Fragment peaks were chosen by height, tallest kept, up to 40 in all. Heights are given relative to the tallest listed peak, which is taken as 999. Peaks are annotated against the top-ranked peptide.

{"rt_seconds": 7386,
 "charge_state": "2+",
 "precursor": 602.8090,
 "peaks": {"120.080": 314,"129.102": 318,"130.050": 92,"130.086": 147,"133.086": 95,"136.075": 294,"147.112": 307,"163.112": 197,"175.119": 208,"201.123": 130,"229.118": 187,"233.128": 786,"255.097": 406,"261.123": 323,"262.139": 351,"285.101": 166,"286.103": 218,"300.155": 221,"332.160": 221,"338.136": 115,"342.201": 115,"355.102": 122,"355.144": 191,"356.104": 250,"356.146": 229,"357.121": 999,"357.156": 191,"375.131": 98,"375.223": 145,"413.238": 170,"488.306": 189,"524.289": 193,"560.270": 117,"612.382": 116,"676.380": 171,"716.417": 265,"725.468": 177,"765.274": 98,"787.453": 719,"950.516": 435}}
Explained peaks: 129.10 -> y1-H2O; 130.05 -> a1; 130.09 -> y1-NH3; 136.08 -> imm(Y); 147.11 -> y1; 255.10 -> b2; 262.14 -> y2; 300.16 -> internal-ALD; 332.16 -> internal-PYA; 342.20 -> internal-LDL; 375.22 -> y3; 413.24 -> internal-ALDL; 488.31 -> y4; 524.29 -> y9(2+); 560.27 -> internal-PYALD; 716.42 -> y6; 787.45 -> y7; 950.52 -> y8
Best hit: (+42.01)-DPYALDLIDK 0.75

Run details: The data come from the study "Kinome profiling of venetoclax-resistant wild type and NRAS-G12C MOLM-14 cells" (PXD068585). Sample origin: Homo sapiens. Sample details: strain: MOLM-14; material: cells; genotype: NRAS G12C; extract: multiplexed kinase inhibitor bead enrichment. Proteins were digested with trypsin. MS instrument: Q Exactive HF | fragmentation: HCD.